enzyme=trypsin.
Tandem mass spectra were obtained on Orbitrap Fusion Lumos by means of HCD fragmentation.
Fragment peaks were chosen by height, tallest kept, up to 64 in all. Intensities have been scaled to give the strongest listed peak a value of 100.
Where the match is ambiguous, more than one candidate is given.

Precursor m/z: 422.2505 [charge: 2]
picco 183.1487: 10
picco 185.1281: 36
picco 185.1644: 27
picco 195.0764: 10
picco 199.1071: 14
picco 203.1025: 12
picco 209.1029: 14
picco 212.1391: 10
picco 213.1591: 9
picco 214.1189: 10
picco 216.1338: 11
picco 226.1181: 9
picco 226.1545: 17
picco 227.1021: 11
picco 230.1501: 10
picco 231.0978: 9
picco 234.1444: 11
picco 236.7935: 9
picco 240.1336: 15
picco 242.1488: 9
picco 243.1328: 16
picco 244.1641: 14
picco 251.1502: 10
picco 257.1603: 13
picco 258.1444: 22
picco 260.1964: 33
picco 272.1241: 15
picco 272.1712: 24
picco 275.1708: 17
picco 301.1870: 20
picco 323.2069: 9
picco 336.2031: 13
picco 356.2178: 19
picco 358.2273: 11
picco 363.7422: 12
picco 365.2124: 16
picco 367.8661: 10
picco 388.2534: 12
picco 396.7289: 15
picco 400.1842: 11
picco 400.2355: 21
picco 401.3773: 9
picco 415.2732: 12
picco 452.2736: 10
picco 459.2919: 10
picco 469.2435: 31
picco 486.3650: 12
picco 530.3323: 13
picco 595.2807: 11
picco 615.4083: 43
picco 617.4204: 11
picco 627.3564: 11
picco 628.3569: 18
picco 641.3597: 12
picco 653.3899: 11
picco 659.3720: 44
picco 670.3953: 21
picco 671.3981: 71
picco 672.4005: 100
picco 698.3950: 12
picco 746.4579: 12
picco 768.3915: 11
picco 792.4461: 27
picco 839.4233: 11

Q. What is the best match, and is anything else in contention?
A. AIEAAIQK (0.99)

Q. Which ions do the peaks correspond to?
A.
b2	185.1281
y4²⁺	230.1501
y2-H2O	257.1603
y2-NH3	258.1444
y2	275.1708
y3	388.2534
y4	459.2919
y5	530.3323
y6-H2O	641.3597
y6	659.3720

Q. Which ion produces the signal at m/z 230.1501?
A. m/z 230.1501 represents y4²⁺, namely the last 4 residues (AIQK), charge 2+.

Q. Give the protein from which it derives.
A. Glutamine synthetase (CTHT_0003770, G0RZQ2, Chaetomium thermophilum), residues 270 to 277.

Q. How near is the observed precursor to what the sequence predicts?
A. Taking 422.2504 as the calculated m/z, the error equals +0.3 ppm.

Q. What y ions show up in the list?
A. y2, y3, y4, y5 and y6.